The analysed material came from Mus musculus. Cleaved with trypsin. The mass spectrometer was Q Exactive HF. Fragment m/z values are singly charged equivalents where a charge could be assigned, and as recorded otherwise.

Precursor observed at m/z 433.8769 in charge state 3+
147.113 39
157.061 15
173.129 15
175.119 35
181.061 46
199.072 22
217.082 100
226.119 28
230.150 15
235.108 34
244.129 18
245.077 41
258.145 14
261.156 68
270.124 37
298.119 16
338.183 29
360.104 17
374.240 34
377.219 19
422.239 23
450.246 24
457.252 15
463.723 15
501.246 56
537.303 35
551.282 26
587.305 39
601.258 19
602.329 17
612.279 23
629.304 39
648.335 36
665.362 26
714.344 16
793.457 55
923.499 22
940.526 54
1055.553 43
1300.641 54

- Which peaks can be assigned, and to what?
  147.113 -> y1+, 261.156 -> y2+, 374.240 -> y3+, 537.303 -> y4+, 665.362 -> y5+, 793.457 -> y6+, 940.526 -> y7+, 1055.553 -> y8+, 245.077 -> b2+, 360.104 -> b3+, 244.129 -> y2-NH3+, 648.335 -> y5-NH3+, 923.499 -> y7-NH3+, 217.082 -> a2+

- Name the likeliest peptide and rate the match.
  DEDFKQYINK
ID confidence: 99%
Also possible: none close

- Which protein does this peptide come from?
  Bifunctional glutamate/proline--tRNA ligase (Eprs1, Q8CGC7), residues 638 to 647.

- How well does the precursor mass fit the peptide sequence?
  That is an error of -4.2 ppm, since the calculated m/z is 433.8787.

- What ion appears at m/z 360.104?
  Ion: b3+. m/z: 360.104. Corresponds to the first 3 residues (DED), charge 1+.

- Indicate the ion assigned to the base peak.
  That's a2+ at m/z 217.082, in other words the first 2 residues (DE), charge 1+, minus CO.